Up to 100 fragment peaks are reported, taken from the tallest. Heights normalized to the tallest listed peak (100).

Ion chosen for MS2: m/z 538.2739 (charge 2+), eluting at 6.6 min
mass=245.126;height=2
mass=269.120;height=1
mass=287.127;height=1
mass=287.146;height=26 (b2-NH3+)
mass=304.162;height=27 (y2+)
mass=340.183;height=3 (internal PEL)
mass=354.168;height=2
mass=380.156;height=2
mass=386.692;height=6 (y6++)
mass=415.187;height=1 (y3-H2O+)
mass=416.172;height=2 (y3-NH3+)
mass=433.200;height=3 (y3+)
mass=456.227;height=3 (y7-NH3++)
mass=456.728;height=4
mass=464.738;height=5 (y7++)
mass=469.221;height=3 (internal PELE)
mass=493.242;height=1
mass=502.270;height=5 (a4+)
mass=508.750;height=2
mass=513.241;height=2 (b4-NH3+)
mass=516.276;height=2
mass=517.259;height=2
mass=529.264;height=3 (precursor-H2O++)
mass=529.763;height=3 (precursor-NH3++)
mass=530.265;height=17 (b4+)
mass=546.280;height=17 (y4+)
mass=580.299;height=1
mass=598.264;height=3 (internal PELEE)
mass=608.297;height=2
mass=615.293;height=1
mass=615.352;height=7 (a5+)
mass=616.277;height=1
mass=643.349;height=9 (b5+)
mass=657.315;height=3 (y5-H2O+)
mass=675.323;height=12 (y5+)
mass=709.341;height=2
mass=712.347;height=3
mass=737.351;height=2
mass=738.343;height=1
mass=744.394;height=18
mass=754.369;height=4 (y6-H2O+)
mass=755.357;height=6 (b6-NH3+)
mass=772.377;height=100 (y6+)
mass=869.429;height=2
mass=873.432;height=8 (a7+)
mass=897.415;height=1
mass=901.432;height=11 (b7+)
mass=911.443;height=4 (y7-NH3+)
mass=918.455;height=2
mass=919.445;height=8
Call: FRPELEER
Posterior probability: 99%
Precursor error: -11.7 ppm
Share of listed intensity explained: 82%
Backbone bonds with an ion: 7 of 7
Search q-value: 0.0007
Specificity: one end was not made by the enzyme

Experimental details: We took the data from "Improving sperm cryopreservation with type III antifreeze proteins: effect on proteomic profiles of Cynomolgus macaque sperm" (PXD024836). Recorded for this sample: organism: Macaca fascicularis; material: sperm. Proteins were cut into peptides with trypsin. Analysis was carried out on timsTOF Pro.